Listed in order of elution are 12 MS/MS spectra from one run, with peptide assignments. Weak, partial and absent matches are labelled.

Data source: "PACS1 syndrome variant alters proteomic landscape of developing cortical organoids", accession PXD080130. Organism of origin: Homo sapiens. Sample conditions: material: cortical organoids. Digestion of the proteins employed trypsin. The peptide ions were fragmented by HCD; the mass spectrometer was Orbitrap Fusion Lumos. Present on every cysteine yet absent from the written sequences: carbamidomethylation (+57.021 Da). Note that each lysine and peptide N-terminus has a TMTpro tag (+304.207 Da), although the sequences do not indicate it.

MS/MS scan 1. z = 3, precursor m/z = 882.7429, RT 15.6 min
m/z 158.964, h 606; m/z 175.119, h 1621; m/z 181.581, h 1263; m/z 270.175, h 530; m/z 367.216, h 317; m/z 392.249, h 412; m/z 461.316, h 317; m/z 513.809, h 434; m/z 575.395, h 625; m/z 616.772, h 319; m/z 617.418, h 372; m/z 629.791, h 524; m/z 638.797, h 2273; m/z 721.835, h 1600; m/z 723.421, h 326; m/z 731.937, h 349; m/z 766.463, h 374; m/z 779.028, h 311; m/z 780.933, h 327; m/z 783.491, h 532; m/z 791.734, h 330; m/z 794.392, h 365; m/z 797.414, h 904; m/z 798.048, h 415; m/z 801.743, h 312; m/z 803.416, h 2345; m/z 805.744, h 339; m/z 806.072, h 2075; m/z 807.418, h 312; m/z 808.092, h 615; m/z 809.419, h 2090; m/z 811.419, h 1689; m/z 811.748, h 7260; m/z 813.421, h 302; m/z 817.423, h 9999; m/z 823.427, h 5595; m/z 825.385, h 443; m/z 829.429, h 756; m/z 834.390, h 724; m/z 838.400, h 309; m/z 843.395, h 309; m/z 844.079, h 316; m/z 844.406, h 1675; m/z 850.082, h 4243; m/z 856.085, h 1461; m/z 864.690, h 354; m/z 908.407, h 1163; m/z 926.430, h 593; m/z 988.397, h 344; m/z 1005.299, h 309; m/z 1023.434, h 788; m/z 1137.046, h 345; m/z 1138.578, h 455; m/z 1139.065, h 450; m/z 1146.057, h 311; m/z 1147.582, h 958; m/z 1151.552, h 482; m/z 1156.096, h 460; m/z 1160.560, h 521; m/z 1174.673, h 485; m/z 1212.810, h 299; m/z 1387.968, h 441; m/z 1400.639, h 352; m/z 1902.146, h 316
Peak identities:
175.12  y1
392.25  b4-H3PO4++
461.32  b1
617.42  b2
629.79  y11-H2O++
638.80  y11++
721.84  y13-H3PO4++
783.49  b4-H3PO4
834.39  y15-H3PO4++
850.08  parent-H3PO4+++
908.41  y8
1023.43  y9
Proposed peptide: RRPS(ph)PQPS(ph)PRDQQSSSSER
Reliability: 85%
Next best: something else (confidence 15%)
Protein: Serine/arginine repetitive matrix protein 2 (SRRM2, Q9UQ35)

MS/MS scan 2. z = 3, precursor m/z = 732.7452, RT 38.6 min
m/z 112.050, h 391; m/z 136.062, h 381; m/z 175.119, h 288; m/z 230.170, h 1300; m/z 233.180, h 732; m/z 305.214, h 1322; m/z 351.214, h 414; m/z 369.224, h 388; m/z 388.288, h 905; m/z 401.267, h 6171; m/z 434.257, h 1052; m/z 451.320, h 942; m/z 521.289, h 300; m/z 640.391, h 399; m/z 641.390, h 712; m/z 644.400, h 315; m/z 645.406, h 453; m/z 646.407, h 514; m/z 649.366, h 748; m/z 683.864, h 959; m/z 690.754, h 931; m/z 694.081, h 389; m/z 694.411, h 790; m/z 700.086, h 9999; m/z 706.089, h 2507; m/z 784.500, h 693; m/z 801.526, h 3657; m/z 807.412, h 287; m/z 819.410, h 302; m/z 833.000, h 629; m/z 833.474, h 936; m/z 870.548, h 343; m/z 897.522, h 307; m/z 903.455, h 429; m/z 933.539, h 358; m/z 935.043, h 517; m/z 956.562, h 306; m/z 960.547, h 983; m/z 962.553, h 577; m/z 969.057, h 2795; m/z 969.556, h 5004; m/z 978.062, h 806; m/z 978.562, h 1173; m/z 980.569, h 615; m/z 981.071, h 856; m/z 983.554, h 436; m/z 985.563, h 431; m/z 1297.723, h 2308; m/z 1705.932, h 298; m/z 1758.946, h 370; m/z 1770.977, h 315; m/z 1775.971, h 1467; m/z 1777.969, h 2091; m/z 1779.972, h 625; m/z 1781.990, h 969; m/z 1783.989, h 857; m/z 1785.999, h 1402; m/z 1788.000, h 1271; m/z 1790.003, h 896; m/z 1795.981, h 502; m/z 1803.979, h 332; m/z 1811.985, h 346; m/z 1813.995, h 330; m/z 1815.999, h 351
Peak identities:
305.21  whole tag
351.21  PPR internal
401.27  y4++
434.26  b1
451.32  y1
521.29  b2
649.37  b7-H3PO4++
700.09  parent-H3PO4+++
784.50  y4-NH3
801.53  y4
833.00  y10-H3PO4++
870.55  y5-H3PO4
1297.72  b7-H3PO4
Proposed peptide: ESTSSKS(ph)PPRK
Reliability: 95%
Protein: General transcription factor II-I (GTF2I, P78347)

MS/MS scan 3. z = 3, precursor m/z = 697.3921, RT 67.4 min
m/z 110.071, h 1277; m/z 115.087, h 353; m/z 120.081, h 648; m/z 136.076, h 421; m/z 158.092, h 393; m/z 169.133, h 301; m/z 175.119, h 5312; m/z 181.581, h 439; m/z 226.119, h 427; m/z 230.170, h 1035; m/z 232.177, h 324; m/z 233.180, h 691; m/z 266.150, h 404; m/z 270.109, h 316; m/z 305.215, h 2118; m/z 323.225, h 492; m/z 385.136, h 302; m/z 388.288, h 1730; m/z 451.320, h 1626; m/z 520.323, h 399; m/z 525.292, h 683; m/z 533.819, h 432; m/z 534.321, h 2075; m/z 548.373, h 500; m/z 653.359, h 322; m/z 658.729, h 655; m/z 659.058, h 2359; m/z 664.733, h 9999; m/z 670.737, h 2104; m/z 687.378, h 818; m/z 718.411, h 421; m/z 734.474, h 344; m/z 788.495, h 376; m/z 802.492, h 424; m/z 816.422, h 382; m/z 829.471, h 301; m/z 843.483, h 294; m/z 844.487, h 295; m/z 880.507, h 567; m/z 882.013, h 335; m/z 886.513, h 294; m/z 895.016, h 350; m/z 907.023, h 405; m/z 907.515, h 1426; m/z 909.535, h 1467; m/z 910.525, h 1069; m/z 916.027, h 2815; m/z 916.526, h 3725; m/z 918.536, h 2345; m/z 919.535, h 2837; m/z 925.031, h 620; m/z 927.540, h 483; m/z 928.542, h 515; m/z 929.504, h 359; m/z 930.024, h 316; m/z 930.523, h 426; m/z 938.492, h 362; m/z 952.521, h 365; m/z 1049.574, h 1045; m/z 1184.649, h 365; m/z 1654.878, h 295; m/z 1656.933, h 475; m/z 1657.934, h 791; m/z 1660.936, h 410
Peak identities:
158.09  y1-NH3
175.12  y1
305.22  whole tag
664.73  parent-H3PO4+++
687.38  y6
802.49  b9-H3PO4++
816.42  y7
909.54  b11-H3PO4++
929.50  y8
Proposed peptide: TKS(ph)RIEQGIVDR
Reliability: 50%
Next best: T(ph)KSRIEQGIVDR (confidence 35%)
Protein: Volume-regulated anion channel subunit LRRC8A (LRRC8A, Q8IWT6)

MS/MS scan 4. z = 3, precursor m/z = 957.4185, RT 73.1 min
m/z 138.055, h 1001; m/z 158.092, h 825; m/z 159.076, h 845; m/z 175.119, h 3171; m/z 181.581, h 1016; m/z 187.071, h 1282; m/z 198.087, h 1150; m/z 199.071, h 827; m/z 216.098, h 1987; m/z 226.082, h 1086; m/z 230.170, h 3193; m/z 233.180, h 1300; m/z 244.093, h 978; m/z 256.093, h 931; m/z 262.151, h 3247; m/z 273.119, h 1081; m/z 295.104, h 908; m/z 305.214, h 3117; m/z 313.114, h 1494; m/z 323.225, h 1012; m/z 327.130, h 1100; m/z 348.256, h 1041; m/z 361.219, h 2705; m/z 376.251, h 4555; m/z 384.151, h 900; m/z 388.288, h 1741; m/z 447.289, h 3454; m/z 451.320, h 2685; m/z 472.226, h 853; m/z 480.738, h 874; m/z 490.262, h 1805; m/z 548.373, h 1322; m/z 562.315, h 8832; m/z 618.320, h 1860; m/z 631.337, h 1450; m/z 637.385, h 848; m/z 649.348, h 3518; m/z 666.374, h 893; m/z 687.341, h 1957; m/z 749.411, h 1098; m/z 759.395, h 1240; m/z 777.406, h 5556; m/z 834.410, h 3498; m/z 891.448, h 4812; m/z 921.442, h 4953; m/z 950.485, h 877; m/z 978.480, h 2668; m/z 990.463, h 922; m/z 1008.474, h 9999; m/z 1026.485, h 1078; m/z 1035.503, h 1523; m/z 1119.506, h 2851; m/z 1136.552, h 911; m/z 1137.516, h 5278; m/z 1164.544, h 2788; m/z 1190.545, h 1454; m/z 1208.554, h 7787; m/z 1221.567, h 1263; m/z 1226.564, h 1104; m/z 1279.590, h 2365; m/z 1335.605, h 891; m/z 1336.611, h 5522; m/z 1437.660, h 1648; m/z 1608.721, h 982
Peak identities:
158.09  y1-NH3
159.08  TG internal
175.12  y1
187.07  AD internal
198.09  SQ-H2O internal
216.10  SQ internal
226.08  GEG-H2O internal
244.09  GEG internal
262.15  y2
273.12  GNT internal
305.21  whole tag
348.26  a1
361.22  y3
376.25  b1
447.29  b2
490.26  y4
562.32  b3
618.32  y5
631.34  b4-H2O
649.35  b4
687.34  y6-H3PO4
749.41  a5
759.40  b5-H2O
777.41  b5
834.41  y7-H3PO4
891.45  b6
921.44  y8-H3PO4
950.49  a7
978.48  b7
1008.47  y9-H3PO4
1035.50  b8
1136.55  a9
1137.52  y10-H3PO4
1164.54  b9
1208.55  y11-H3PO4
1221.57  b10
1279.59  y12-H3PO4
1335.61  b11
1336.61  y13-H3PO4
1437.66  y14-H3PO4
1608.72  y16-H3PO4
Proposed peptide: AADSQNSGEGNTGAAESSFS(ph)QEVSR
Reliability: 99%
Protein: Nucleoprotein TPR (TPR, P12270)

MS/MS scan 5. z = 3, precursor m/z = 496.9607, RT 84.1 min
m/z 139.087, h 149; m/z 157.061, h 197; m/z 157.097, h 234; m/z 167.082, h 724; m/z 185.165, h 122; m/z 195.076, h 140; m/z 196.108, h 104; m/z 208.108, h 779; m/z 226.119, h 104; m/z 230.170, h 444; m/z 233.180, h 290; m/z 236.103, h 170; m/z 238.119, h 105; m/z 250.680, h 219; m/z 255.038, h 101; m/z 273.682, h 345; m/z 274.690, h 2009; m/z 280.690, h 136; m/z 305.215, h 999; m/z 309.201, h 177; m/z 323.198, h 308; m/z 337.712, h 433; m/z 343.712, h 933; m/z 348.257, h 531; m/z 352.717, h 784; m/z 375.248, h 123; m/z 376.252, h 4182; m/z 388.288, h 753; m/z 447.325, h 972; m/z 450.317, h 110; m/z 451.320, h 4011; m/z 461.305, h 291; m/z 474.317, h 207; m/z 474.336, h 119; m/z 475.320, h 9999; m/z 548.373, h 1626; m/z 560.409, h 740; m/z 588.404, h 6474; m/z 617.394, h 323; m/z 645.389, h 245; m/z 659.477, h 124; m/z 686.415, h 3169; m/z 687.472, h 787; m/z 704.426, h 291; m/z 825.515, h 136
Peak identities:
255.04  SS(ph) internal
274.69  y2++
305.22  whole tag
309.20  y3-H3PO4++
348.26  a1
352.72  y4-H3PO4++
376.25  b1
447.33  a2
451.32  y1
475.32  b2
548.37  y2
560.41  a3
588.40  b3
617.39  y3-H3PO4
659.48  a4
687.47  b4
704.43  y4-H3PO4
Proposed peptide: AVIVSS(ph)PK
Reliability: 90%
Next best: AVIVS(ph)SPK (confidence 5%)
Protein: Zinc finger protein 638 (ZNF638, Q14966)

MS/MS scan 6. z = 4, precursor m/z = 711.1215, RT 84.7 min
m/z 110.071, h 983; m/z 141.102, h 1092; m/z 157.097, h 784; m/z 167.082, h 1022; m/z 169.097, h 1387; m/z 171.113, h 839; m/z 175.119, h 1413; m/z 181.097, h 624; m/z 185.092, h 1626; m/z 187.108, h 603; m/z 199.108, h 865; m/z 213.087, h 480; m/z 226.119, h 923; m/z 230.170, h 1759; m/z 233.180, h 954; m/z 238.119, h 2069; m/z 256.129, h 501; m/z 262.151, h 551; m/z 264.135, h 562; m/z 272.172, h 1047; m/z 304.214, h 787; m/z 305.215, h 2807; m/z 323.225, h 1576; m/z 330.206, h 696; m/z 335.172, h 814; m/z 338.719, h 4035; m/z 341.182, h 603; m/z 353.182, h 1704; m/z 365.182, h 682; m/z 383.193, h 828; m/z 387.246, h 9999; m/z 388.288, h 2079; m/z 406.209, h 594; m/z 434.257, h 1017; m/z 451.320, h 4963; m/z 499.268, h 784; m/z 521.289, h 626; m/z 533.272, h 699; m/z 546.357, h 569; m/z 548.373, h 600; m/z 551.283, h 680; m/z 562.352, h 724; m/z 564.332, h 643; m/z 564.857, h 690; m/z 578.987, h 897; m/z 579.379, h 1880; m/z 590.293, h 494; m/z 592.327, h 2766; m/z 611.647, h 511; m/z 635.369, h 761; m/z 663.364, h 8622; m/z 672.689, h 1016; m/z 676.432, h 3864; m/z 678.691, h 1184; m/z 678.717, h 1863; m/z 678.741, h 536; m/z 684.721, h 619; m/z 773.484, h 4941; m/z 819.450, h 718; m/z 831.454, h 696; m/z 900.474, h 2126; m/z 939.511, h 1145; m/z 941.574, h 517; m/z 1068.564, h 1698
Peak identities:
141.10  AP-CO internal
157.10  PS-CO internal
167.08  PS-H2O internal
169.10  AP internal
171.11  PT-CO internal
181.10  PT-H2O internal
185.09  PS internal
199.11  PT internal
226.12  PQ internal
238.12  APS-H2O internal
256.13  APS internal
305.22  whole tag
330.21  y3-NH3++
338.72  y3++
353.18  PAPS internal
383.19  PSPT internal
387.25  y4++
434.26  b1
451.32  y1
521.29  b2
551.28  PAPSPT internal
562.35  y2-NH3
564.33  a3
579.38  y2
592.33  b3
635.37  a4
663.36  b4
676.43  y3
773.48  y4
831.45  b6
900.47  b7-H3PO4
941.57  y6
1068.56  b9-H3PO4
Proposed peptide: ESAAPAS(ph)PAPSPAPSPTPAPPQK
Reliability: 95%
Protein: MAP7 domain-containing protein 1 (MAP7D1, Q3KQU3)

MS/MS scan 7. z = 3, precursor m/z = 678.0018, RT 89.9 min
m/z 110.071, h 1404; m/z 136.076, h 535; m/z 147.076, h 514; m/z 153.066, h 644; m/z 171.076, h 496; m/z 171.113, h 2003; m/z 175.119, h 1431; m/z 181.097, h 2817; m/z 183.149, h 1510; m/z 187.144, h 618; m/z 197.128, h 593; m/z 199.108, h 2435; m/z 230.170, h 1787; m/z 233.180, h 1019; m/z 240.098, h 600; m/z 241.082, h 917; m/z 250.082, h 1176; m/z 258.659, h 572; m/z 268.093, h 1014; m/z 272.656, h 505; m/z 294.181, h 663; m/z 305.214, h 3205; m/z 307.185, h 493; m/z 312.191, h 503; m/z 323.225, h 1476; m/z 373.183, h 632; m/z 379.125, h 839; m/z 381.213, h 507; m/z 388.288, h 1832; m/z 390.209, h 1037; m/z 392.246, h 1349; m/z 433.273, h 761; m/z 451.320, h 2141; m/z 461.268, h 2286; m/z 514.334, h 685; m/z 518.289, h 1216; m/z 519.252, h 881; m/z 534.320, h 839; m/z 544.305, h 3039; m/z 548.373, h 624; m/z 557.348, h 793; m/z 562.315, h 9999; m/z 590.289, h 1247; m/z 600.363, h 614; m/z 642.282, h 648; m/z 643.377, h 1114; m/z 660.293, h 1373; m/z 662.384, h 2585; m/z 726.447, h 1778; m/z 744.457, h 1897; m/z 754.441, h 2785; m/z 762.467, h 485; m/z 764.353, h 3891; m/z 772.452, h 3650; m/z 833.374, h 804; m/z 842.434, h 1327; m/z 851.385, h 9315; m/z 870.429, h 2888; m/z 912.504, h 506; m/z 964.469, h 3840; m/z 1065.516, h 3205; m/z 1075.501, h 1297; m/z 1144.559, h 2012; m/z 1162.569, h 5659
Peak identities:
171.11  TP-CO internal
175.12  y1
181.10  TP-H2O internal
199.11  TP internal
294.18  TPL-H2O internal
305.21  whole tag
312.19  TPL internal
373.18  y3-NH3
390.21  y3
392.25  b1
461.27  b2-H3PO4
519.25  y4
562.32  b3-H3PO4
590.29  y5
642.28  b3-H2O
660.29  b3
764.35  y7
772.45  b5-H3PO4
833.37  y8-H2O
842.43  a5
851.39  y8
870.43  b5
964.47  y9
1065.52  y10
1144.56  y11-H2O
1162.57  y11
Proposed peptide: SS(ph)TPLPTISSSAENTR
Reliability: 60%
Next best: SST(ph)PLPTISSSAENTR (confidence 35%)
Protein: Lamina-associated polypeptide 2, isoform alpha (TMPO, P42166)

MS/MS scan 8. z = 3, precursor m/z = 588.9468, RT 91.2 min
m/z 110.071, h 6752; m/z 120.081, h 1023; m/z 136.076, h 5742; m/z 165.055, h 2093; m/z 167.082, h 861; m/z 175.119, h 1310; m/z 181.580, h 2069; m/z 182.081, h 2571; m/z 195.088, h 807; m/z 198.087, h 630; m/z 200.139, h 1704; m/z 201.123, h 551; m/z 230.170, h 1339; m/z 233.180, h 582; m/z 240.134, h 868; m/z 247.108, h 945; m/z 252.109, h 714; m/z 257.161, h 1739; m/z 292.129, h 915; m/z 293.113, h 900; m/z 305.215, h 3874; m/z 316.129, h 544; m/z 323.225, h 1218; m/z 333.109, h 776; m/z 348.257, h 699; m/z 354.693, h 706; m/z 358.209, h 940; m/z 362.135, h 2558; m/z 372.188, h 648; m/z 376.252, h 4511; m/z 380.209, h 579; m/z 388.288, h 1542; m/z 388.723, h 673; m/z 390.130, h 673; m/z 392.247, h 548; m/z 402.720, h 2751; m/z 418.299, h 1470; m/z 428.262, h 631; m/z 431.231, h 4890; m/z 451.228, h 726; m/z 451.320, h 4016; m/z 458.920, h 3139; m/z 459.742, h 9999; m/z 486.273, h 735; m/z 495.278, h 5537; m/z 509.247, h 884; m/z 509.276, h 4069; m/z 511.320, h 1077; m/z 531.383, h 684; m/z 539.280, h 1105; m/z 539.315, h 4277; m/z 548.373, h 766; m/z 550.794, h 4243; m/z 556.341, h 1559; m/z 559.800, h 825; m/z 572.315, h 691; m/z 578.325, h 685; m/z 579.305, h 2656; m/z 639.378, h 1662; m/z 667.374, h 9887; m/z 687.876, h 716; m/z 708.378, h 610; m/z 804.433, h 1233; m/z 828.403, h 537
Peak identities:
110.07  H immonium
136.08  Y immonium
182.08  y1
195.09  HG internal
201.12  LS internal
252.11  HGG internal
292.13  y2-H2O
293.11  y2-NH3
305.22  whole tag
348.26  a1
376.25  b1
402.72  b4++
431.23  b5++
451.23  b6-NH3++
459.74  b6++
509.28  b7++
511.32  a2
539.32  b2
550.79  b8-H3PO4++
579.31  b9-H3PO4++
639.38  a3
667.37  b3
804.43  b4
Proposed peptide: AYQHGGVT(ph)GLSQY
Reliability: 90%
Next best: AYQHGGVTGLS(ph)QY (confidence 5%)
Protein: Regulator of nonsense transcripts 1 (UPF1, Q92900)

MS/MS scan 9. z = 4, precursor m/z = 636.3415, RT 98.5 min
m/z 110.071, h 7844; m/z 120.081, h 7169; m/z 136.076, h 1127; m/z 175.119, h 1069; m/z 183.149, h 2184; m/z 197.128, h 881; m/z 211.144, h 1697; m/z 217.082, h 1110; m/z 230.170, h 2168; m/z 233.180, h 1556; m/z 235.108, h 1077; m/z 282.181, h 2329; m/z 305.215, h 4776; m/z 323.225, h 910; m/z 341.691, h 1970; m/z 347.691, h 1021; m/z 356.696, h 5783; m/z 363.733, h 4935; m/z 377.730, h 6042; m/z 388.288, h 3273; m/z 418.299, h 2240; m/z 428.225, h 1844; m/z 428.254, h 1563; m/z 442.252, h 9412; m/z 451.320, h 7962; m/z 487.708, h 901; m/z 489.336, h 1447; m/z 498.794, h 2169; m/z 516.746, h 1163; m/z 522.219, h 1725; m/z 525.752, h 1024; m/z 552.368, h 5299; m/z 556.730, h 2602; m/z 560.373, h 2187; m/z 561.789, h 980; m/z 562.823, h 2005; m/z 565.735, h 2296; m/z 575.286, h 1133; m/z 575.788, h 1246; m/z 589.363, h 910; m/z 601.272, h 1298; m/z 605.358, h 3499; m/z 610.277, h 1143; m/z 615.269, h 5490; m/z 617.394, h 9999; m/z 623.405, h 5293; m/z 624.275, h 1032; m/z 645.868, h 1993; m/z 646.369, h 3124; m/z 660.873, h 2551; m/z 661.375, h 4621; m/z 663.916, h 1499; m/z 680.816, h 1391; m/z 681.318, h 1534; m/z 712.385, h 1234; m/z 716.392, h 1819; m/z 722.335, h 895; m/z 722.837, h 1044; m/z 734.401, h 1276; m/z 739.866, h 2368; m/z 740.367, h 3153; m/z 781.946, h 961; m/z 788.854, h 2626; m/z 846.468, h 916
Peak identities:
110.07  H immonium
175.12  y1
282.18  PLA internal
305.22  whole tag
356.70  y6-H3PO4++
377.73  b5++
418.30  b1
428.23  y4-H3PO4
442.25  b6++
489.34  b2
498.79  b7++
560.37  b3
562.82  b8++
617.39  b4
660.87  y12-H3PO4++
712.39  y6-H3PO4
Proposed peptide: LAAGHELQPLAIVDQRPS(ph)SR
Reliability: 50%
Next best: LAAGHELQPLAIVDQRPSS(ph)R (confidence 45%)
Protein: Gap junction alpha-1 protein (GJA1, P17302)

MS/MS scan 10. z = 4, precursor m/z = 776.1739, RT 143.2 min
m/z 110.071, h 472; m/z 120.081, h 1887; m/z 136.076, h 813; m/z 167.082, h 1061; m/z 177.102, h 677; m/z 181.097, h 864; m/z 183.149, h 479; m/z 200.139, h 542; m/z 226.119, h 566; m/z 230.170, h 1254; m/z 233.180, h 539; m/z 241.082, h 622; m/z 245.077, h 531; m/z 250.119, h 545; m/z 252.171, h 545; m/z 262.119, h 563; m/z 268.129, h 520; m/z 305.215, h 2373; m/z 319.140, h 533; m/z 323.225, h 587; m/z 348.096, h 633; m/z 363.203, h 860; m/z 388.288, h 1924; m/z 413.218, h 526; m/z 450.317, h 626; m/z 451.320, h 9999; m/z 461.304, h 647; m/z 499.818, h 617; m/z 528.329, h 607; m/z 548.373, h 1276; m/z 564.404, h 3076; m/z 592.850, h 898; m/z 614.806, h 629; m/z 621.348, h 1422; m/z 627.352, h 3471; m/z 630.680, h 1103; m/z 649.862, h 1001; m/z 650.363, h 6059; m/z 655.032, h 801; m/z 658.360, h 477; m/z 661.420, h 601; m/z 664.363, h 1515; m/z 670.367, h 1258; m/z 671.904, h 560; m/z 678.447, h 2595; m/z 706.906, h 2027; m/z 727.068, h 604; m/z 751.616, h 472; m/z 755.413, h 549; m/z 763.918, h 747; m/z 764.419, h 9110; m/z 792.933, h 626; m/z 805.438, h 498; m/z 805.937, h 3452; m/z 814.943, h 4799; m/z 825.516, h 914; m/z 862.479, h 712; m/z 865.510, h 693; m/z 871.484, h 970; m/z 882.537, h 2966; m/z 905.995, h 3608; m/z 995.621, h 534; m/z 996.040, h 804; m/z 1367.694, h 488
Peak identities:
120.08  F immonium
245.08  ED internal
262.12  FN internal
305.22  whole tag
319.14  FNG internal
451.32  y1
499.82  b3++
528.33  b4++
564.40  y2
592.85  b5++
650.36  b6++
661.42  y3-NH3
678.45  y3
706.91  b7++
755.41  b8-H2O++
764.42  b8++
805.94  b9-H2O++
814.94  b9++
825.52  y4
862.48  b10-H2O++
865.51  y5-NH3
871.48  b10++
882.54  y5
906.00  b11-H3PO4++
995.62  y6
Proposed peptide: KFNGEDIDTIS(ph)PTLGFNIK
Reliability: 80%
Next best: KFNGEDIDT(ph)ISPTLGFNIK (confidence 15%)
Protein: ADP-ribosylation factor-like protein 2 (ARL2, P36404)

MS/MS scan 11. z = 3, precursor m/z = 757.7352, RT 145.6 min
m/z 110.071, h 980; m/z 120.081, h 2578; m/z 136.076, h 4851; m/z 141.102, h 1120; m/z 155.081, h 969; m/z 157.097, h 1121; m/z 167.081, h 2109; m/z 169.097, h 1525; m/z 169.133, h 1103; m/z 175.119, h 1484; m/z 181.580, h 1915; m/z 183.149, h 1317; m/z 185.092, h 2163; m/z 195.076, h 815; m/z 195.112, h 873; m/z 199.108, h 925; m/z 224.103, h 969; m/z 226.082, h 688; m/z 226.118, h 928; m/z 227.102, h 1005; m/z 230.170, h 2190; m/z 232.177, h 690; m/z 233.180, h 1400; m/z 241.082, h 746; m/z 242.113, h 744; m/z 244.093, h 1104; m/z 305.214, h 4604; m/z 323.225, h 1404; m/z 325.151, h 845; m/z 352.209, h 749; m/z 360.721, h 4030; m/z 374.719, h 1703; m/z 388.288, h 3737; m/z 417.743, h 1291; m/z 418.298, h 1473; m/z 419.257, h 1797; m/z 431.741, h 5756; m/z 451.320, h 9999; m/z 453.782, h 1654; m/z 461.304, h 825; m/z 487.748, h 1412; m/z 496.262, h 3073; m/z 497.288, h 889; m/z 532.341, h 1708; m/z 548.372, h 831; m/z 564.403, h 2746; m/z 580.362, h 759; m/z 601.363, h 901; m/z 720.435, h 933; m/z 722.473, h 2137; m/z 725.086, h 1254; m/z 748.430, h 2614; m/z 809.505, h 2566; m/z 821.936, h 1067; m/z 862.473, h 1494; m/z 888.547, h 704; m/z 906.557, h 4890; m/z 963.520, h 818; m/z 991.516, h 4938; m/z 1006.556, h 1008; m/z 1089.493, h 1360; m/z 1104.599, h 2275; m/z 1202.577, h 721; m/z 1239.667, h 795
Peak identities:
120.08  F immonium
136.08  Y immonium
157.10  PS-CO internal
167.08  PS-H2O internal
185.09  PS internal
224.10  PSG-H2O internal
226.08  NE-H2O internal
242.11  PSG internal
244.09  NE internal
305.21  whole tag
419.26  b1
451.32  y1
453.78  y6++
532.34  b2
564.40  y2
601.36  b3-H3PO4
722.47  y4
748.43  b4-H3PO4
809.51  y5
862.47  b5-H3PO4
888.55  y6-H2O
906.56  y6
991.52  b6-H3PO4
1089.49  b6
1104.60  b7-H3PO4
1202.58  b7
Proposed peptide: NLS(ph)FNELYPSGTLK
Reliability: 99%
Protein: Protein ELYS (AHCTF1, Q8WYP5)

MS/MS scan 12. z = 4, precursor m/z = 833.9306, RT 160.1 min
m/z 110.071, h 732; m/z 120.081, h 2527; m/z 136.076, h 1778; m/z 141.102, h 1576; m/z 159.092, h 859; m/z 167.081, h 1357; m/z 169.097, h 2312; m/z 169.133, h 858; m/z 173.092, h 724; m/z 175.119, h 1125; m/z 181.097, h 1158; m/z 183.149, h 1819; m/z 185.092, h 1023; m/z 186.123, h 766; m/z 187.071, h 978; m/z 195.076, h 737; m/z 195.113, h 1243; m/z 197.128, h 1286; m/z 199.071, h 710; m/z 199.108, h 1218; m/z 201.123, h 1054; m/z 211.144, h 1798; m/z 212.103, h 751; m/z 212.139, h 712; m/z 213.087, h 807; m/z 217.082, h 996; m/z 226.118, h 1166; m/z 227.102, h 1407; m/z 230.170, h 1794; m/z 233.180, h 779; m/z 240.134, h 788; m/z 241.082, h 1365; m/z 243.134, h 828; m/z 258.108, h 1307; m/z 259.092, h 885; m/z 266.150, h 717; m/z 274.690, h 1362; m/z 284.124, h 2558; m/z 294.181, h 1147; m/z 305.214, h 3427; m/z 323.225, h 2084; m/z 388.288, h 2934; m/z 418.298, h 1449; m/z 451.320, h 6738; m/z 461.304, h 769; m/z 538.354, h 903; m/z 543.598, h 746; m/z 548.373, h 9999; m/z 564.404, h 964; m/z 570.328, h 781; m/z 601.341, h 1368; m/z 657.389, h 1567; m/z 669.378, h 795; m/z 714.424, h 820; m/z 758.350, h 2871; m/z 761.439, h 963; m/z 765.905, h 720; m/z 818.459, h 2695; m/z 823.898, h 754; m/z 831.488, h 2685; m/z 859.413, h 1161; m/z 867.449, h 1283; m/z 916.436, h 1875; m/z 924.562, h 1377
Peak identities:
274.69  y2++
284.12  EGP internal
305.21  whole tag
323.23  b3++
418.30  b1
451.32  y1
548.37  y2
758.35  b11-H2O++
823.90  b12++
831.49  y5
859.41  b13++
867.45  b14-H3PO4++
916.44  b14++
Proposed peptide: IARLS(ph)S(ph)GEGPTLANVSELELPADPK
Reliability: 50%
Next best: IARLSS(ph)GEGPT(ph)LANVSELELPADPK (confidence 25%); IARLS(ph)SGEGPT(ph)LANVSELELPADPK (confidence 15%)
Protein: Fibroblast growth factor receptor 3 (FGFR3, P22607)